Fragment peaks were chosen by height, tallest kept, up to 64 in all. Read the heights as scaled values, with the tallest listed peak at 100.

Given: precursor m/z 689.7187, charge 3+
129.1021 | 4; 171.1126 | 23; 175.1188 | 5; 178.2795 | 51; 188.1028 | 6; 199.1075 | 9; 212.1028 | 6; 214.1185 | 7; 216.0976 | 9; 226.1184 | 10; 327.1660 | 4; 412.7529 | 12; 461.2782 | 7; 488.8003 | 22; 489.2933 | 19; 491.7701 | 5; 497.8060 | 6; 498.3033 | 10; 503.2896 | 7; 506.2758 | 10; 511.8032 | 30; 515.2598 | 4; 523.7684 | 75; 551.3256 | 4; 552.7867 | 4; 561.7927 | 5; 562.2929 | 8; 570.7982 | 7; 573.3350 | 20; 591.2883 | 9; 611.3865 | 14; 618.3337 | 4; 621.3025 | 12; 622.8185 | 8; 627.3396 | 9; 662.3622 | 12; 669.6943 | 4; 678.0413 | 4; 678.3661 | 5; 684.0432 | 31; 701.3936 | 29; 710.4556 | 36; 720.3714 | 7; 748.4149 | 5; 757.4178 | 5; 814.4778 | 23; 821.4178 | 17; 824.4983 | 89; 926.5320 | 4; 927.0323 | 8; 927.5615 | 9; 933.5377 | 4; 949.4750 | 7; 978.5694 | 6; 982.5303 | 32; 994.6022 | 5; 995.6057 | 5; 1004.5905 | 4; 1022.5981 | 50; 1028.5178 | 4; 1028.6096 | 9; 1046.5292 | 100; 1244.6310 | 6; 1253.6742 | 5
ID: NTLEKEPNLTLLQGIVER
Conf.: strong
Mods: none
Formula: C90H155N25O30
Monoisotopic mass: 2066.1372 Da
Precursor mass error: -1.4 ppm
Explained intensity: 20%
Cleavages seen: 7 of 17
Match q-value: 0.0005
Protein's organism: Bacillus subtilis
Neutral mass: 2066.134 Da
Order taken from the database: N1-T2, L3-L9, G14-E17
Ion assignments:
129.1021 | 4 [?]; 171.1126 | 23 [?]; 175.1188 | 5 [y_1]; 178.2795 | 51 [?]; 188.1028 | 6 [a_2]; 199.1075 | 9 [?]; 212.1028 | 6 [?]; 214.1185 | 7 [?]; 216.0976 | 9 [b_2]; 226.1184 | 10 [?]; 327.1660 | 4 [?]; 412.7529 | 12 [?]; 461.2782 | 7 [?]; 488.8003 | 22 [?]; 489.2933 | 19 [?]; 491.7701 | 5 [?]; 497.8060 | 6 [?]; 498.3033 | 10 [y_4-18]; 503.2896 | 7 [?]; 506.2758 | 10 [?]; 511.8032 | 30 [?]; 515.2598 | 4 [?]; 523.7684 | 75 [?]; 551.3256 | 4 [?]; 552.7867 | 4 [?]; 561.7927 | 5 [b_10-18(2+)]; 562.2929 | 8 [?]; 570.7982 | 7 [b_10(2+)]; 573.3350 | 20 [y_5]; 591.2883 | 9 [?]; 611.3865 | 14 [?]; 618.3337 | 4 [b_11-18(2+)]; 621.3025 | 12 [?]; 622.8185 | 8 [?]; 627.3396 | 9 [b_11(2+)]; 662.3622 | 12 [?]; 669.6943 | 4 [?]; 678.0413 | 4 [?]; 678.3661 | 5 [?]; 684.0432 | 31 [precursor-17(3+)]; 701.3936 | 29 [y_6]; 710.4556 | 36 [?]; 720.3714 | 7 [?]; 748.4149 | 5 [?]; 757.4178 | 5 [?]; 814.4778 | 23 [y_7]; 821.4178 | 17 [?]; 824.4983 | 89 [?]; 926.5320 | 4 [y_16(2+)]; 927.0323 | 8 [y_16(2+) iso1]; 927.5615 | 9 [y_8]; 933.5377 | 4 [?]; 949.4750 | 7 [?]; 978.5694 | 6 [?]; 982.5303 | 32 [?]; 994.6022 | 5 [?]; 995.6057 | 5 [?]; 1004.5905 | 4 [?]; 1022.5981 | 50 [?]; 1028.5178 | 4 [?]; 1028.6096 | 9 [y_9]; 1046.5292 | 100 [?]; 1244.6310 | 6 [?]; 1253.6742 | 5 [b_11]

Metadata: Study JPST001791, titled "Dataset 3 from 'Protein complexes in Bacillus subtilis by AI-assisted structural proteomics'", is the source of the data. Sample: Bacillus subtilis subsp. subtilis str. 168. The sample: strain: 168; material: cells, soluble proteome; treatment: in-cell crosslinking with DSSO; extract: crosslinked peptides enriched by cation exchange and size exclusion chromatography. The protein sample was treated with trypsin for digestion. The mass spectrometer was Orbitrap Fusion Lumos.